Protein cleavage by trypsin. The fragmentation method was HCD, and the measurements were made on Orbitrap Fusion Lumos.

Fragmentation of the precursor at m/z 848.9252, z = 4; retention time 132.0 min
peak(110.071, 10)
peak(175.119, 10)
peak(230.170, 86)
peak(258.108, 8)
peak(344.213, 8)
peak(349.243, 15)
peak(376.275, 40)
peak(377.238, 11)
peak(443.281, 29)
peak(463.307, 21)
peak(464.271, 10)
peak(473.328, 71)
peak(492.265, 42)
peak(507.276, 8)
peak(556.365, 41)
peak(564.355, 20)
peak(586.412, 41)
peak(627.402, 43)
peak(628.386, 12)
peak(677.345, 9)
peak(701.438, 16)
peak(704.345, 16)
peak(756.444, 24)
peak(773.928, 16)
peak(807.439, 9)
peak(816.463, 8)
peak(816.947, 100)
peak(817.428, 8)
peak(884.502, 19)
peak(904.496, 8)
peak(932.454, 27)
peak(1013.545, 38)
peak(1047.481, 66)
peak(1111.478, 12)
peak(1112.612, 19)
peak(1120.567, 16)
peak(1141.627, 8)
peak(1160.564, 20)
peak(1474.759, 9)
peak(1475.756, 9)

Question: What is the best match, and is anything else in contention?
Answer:
1. (tmt)-NVIAEQEVMETNQVESIEPSENETSK(tmt), firm

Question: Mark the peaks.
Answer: intact tag (230.17), b1 (344.21), y1 (376.28), b2 (443.28), y2 (463.31), b3 (556.37), y3 (564.36), b4 (627.40), b5 (756.44), y5 (807.44), b6 (884.50), b7 (1013.55), b8 (1112.61), y8 (1120.57)

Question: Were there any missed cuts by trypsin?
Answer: Zero missed sites.

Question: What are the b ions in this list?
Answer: b1, b2, b3, b4, b5, b6, b7 and b8.

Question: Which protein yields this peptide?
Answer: Pinin (PNN, A0A8D1PIM9), residues 403 to 428 (other genes whose proteins hold it: 1).